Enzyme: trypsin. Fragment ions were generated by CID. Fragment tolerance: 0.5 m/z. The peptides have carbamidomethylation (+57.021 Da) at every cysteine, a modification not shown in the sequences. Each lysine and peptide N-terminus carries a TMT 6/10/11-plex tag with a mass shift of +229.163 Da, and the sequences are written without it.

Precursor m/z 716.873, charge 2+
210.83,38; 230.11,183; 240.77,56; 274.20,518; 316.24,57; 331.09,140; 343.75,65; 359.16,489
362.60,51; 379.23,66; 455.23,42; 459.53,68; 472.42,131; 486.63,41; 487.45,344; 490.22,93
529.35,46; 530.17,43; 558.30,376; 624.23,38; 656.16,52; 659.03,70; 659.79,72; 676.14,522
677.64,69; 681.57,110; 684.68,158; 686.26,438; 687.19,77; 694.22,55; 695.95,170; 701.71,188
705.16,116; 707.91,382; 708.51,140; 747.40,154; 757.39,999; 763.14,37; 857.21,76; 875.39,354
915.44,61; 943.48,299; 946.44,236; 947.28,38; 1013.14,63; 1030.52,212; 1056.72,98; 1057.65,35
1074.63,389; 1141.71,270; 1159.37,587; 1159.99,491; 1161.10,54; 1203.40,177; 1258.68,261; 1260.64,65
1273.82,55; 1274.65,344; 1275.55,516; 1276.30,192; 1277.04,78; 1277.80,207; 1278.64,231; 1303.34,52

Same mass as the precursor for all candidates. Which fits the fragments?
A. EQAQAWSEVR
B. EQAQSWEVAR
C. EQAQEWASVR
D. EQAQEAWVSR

Option A.

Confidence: firm, 99%
Ion assignments:
274.20: y2
490.22: y4
676.14: y5
747.40: y6
875.39: y7
946.44: y8
1074.63: y9
359.16: b1
487.45: b2
558.30: b3
686.26: b4
757.39: b5
943.48: b6
1030.52: b7
1258.68: b9
331.09: a1
915.44: a6
707.91: precursor-H2O++
687.19: b4 iso1
947.28: y8 iso1